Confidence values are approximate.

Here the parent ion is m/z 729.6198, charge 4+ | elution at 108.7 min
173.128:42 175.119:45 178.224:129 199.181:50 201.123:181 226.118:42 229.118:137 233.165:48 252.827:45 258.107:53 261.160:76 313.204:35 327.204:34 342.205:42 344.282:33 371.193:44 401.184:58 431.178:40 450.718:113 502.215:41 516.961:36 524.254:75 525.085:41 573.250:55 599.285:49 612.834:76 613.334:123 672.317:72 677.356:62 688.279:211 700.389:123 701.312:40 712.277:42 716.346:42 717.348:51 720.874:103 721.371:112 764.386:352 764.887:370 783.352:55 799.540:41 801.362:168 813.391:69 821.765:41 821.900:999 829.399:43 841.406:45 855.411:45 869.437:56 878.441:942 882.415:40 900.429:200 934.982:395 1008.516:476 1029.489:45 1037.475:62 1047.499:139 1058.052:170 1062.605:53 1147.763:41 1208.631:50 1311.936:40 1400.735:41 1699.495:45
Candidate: VESDAADIVFLIDSSEGVRPDGFAHIR (99%)
Modifications: none; Formula: C128H199N35O43; Error: +1.4 ppm; Matched intensity: 78%; Backbone bonds with an ion: 16 of 26; Source protein: Collagen alpha-3(VI) chain (COL6A3, P12111); Position in protein: 1430-1456; Species: Homo sapiens; Precursor neutral mass: 2914.450 Da; Peptide ends: one end was not made by the enzyme
Fragment matches:
173.128 42 unknown
175.119 45 y1
178.224 129 unknown
199.181 50 unknown
201.123 181 a2
226.118 42 unknown
229.118 137 b2
233.165 48 int FL-CO
252.827 45 unknown
258.107 53 int DAA
261.160 76 int FL
313.204 35 unknown
327.204 34 unknown
342.205 42 int LID
344.282 33 unknown
371.193 44 int AADI
401.184 58 unknown
431.178 40 b4
450.718 113 unknown
502.215 41 b5
516.961 36 unknown
524.254 75 unknown
525.085 41 unknown
573.250 55 b6
599.285 49 unknown
612.834 76 y11²⁺
613.334 123 unknown
672.317 72 unknown
677.356 62 y12²⁺
688.279 211 b7
700.389 123 y6
701.312 40 unknown
712.277 42 unknown
716.346 42 unknown
717.348 51 unknown
720.874 103 y13²⁺
721.371 112 y13²⁺ 13C
764.386 352 y14²⁺
764.887 370 y14²⁺ 13C
783.352 55 b8-H2O
799.540 41 unknown
801.362 168 b8
813.391 69 y15-NH3²⁺
821.765 41 unknown
821.900 999 y15²⁺
829.399 43 unknown
841.406 45 unknown
855.411 45 unknown
869.437 56 y16-H2O²⁺
878.441 942 y16²⁺
882.415 40 b9-H2O
900.429 200 b9
934.982 395 y17²⁺
1008.516 476 y18²⁺
1029.489 45 b10-H2O
1037.475 62 unknown
1047.499 139 b10
1058.052 170 y19²⁺
1062.605 53 unknown
1147.763 41 unknown
1208.631 50 unknown
1311.936 40 unknown
1400.735 41 unknown
1699.495 45 unknown

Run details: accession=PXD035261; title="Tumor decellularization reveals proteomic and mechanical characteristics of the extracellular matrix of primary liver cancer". Organism(s): Homo sapiens. Protease used: trypsin. The spectra come from Orbitrap Fusion Lumos, and fragmentation was by HCD.